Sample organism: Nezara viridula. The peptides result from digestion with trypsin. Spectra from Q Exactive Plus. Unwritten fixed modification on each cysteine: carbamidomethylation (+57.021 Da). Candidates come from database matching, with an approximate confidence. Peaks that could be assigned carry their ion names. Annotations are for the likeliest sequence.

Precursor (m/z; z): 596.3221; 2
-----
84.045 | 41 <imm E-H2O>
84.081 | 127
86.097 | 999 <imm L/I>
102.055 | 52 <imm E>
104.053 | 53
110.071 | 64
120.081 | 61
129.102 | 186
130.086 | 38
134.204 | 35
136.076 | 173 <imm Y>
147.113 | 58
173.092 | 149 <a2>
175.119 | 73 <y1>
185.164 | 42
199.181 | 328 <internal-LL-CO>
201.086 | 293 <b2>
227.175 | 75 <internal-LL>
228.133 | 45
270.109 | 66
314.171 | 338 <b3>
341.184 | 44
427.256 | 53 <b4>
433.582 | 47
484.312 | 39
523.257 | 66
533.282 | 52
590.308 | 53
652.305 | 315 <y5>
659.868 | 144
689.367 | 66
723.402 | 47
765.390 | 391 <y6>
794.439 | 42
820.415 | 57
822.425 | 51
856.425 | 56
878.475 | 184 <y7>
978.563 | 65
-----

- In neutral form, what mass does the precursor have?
  Neutral mass = 2 × (m/z − 1.00728) = 1190.630 Da.

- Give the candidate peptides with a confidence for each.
  AELLLEQYGR - near certain

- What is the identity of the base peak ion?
  m/z 86.097 is labelled imm L/I, which refers to the immonium ion of leucine or isoleucine.

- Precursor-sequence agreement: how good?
  The mass error is +0.1 ppm, as the calculated m/z is 596.3220.